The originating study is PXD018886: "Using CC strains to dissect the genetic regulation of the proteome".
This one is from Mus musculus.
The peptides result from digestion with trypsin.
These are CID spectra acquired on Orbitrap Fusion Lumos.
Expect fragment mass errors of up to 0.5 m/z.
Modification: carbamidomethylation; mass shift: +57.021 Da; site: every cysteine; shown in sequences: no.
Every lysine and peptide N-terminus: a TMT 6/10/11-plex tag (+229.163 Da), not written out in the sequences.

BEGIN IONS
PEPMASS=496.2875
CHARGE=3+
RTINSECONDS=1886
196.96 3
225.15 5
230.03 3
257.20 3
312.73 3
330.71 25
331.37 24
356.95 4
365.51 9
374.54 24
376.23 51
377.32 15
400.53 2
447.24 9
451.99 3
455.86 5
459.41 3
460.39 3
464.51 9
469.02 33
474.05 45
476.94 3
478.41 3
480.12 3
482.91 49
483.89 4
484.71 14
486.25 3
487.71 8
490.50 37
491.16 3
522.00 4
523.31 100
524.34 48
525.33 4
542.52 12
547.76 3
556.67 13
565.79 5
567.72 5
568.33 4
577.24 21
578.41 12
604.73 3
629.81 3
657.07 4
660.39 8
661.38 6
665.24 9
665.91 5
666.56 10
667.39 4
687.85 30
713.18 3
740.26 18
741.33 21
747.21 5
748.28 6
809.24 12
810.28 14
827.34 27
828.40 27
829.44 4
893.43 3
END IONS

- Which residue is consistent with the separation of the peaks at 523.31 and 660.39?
  Difference 137.08, in line with histidine (H) (residue mass 137.06).

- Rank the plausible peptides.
  SFLYSHFK
Match confidence: 0.99
Other contenders: n/a

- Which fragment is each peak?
  523.31 y2, 376.23 y1, 482.91 b6^2, 490.50 p-H2O^3, 827.34 b5, 330.71 y3^2, 374.54 y4^2, 577.24 b3, 740.26 b4, 377.32 y1+i, 556.67 b7^2, 660.39 y3, 455.86 y5^2

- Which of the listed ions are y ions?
  y1, y2, y3, y4 and y5.